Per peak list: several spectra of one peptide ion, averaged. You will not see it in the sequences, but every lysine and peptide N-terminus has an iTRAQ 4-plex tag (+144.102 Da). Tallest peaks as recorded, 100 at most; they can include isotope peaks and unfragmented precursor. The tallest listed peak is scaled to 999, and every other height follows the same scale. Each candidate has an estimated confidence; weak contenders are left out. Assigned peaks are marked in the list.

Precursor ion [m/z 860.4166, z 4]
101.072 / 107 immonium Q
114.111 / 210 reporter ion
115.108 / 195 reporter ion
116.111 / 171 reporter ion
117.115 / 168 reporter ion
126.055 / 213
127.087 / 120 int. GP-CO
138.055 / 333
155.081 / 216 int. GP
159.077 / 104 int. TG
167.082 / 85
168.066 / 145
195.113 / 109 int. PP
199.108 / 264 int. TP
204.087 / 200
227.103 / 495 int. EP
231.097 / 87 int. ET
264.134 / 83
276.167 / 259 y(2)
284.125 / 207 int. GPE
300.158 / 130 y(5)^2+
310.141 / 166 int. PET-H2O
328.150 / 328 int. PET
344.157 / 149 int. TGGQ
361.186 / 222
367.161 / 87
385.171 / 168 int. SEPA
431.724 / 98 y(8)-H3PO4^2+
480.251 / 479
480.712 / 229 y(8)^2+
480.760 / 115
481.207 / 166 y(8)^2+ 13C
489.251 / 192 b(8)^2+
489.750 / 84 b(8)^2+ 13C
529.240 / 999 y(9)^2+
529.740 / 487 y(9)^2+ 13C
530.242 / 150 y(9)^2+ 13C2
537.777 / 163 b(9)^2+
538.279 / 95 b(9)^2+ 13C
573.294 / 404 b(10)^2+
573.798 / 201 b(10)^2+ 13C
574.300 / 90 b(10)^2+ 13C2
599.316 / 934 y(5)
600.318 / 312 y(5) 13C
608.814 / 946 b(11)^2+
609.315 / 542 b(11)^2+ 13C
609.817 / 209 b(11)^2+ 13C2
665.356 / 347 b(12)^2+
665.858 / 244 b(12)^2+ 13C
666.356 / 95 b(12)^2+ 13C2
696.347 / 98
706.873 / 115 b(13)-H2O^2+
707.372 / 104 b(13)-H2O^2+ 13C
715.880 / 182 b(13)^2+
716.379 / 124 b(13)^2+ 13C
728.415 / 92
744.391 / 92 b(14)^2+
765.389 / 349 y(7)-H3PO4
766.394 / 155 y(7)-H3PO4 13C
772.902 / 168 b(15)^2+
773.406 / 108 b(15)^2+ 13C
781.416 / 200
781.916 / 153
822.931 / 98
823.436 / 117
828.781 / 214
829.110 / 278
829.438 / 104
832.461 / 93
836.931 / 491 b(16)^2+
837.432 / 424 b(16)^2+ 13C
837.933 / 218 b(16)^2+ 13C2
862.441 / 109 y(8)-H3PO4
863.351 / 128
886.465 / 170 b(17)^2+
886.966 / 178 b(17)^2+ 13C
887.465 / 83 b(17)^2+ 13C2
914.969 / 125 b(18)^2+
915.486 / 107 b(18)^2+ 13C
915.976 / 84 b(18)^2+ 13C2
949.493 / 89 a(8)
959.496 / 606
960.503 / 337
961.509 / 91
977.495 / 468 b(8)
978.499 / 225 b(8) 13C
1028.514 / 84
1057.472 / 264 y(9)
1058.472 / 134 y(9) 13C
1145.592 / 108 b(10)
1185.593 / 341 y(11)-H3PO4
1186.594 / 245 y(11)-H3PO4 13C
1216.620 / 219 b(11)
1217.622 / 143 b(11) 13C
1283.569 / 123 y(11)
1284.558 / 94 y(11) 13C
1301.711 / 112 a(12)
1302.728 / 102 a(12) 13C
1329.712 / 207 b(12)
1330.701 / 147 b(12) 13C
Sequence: AFRGQGSEPAAITGGQVGPETPEPPPS(ph)PPETR
Assignment confidence: secure, 99%
Formula: C143[13C]3H229N41[15N]O52P
Matched intensity: 79%
From protein: EH domain-binding protein 1-like protein 1 (Ehbp1l1, Q99MS7)
Residues: 258-289
Species: Mus musculus
Stretches of unproven order: A1-E8, P19-T21, P22-E23, P25-S27, P28-E30, T31-R32

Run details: Sample organism: Mus musculus. Fragmentation type: HCD.